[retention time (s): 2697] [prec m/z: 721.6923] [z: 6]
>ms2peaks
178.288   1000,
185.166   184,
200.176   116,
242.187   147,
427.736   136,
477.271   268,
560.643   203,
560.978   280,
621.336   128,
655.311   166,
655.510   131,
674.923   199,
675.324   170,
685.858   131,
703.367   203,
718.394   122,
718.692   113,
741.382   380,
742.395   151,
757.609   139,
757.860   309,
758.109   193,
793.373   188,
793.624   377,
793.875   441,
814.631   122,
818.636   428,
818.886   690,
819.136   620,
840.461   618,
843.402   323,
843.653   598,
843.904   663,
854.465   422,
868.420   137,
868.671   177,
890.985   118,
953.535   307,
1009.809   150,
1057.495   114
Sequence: LVDVAQDLVVTEDDC(+57.02)GTHEGIMM(+15.99)TPVIEGGDVKEPLRDR
ID confidence: 30%
Could also be: LVDVAQDLVVTEDDC(+57.02)GTHEGIM(+15.99)MTPVIEGGDVKEPLRDR (30%); something unlisted (40%)
The peaks do not settle the modification site.
Neutral mass: 4324.110 Da
Assigned peaks, assuming the first: 185.166 [a2]; 560.643 [y15(3+)]; 560.978 [y15(3+) M+1]; 621.336 [y11(2+)]; 685.858 [y12(2+)]; 718.692 [parent-H2O(6+)]; 741.382 [b7]; 742.395 [y13(2+)]; 840.461 [y15(2+)]; 854.465 [b8]; 890.985 [y16(2+)]; 953.535 [b9]

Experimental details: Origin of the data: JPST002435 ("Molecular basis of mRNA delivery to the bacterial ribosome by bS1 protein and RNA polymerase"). Sample source (organism): Escherichia coli. Conditions of this sample: fraction: peptide SEC fraction 5. The protein sample was treated with trypsin for digestion. For these measurements the instrument was Orbitrap Fusion Lumos and fragmentation was done by HCD.